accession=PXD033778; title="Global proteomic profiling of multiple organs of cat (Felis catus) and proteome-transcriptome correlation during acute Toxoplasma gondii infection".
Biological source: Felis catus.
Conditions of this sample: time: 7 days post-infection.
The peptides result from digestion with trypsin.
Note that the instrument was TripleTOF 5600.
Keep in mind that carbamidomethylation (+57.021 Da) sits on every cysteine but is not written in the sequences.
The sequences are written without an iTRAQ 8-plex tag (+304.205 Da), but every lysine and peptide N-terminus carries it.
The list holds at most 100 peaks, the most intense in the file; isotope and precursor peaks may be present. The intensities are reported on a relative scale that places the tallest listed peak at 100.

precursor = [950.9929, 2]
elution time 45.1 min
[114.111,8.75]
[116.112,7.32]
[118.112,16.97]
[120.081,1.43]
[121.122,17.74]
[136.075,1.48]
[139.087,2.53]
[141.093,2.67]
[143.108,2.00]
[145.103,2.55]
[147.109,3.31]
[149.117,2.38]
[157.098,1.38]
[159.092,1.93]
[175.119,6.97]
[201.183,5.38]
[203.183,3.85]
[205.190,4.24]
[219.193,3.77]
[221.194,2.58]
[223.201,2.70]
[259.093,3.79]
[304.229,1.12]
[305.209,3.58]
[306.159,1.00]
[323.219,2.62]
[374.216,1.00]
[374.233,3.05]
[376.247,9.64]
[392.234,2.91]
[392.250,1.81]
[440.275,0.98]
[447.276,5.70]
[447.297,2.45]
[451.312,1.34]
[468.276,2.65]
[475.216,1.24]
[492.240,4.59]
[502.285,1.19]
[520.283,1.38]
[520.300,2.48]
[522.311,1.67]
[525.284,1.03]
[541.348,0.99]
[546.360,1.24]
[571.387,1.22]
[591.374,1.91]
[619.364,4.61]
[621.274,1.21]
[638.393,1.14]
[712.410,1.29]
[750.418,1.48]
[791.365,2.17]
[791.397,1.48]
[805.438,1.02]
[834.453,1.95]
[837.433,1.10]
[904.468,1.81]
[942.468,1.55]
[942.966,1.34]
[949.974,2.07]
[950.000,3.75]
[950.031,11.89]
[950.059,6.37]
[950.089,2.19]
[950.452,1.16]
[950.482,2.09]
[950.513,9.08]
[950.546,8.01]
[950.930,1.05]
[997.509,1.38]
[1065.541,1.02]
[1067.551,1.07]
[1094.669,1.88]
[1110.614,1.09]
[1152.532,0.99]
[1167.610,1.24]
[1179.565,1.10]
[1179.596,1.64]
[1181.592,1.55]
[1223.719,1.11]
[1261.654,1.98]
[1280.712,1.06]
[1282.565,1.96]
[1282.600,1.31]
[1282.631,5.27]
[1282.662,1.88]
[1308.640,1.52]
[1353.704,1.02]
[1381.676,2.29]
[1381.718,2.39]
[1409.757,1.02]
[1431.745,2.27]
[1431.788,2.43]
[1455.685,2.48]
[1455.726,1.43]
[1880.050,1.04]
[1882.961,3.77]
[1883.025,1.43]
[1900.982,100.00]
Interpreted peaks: 114.111 [tag reporter] | 116.112 [tag reporter] | 118.112 [tag reporter] | 121.122 [tag reporter] | 136.075 [Y immonium] | 159.092 [W immonium] | 175.119 [y1] | 305.209 [intact tag] | 306.159 [y2] | 392.250 [b1] | 475.216 [y3-NH3] | 492.240 [y3] | 502.285 [b2-H2O] | 520.300 [b2] | 591.374 [a3] | 619.364 [b3] | 621.274 [y4] | 791.397 [y6] | 834.453 [b5] | 904.468 [y7] | 942.468 [p-NH3^2+] | 942.966 [p-NH3^2+ isotope] | 997.509 [b6] | 1067.551 [y8] | 1110.614 [b7] | 1167.610 [b8] | 1181.592 [y9] | 1280.712 [b9] | 1282.631 [y10] | 1381.676 [y11] | 1409.757 [b10] | 1900.982 [p]
Candidate: SQVTNYLGIEWMR
P(correct): 99%
Other possibilities: none
Formula: C78[13C]7H133N22[15N]O24S
Precursor mass error: -5.6 ppm
Share of listed intensity explained: 54%
Bond coverage: 12 of 12
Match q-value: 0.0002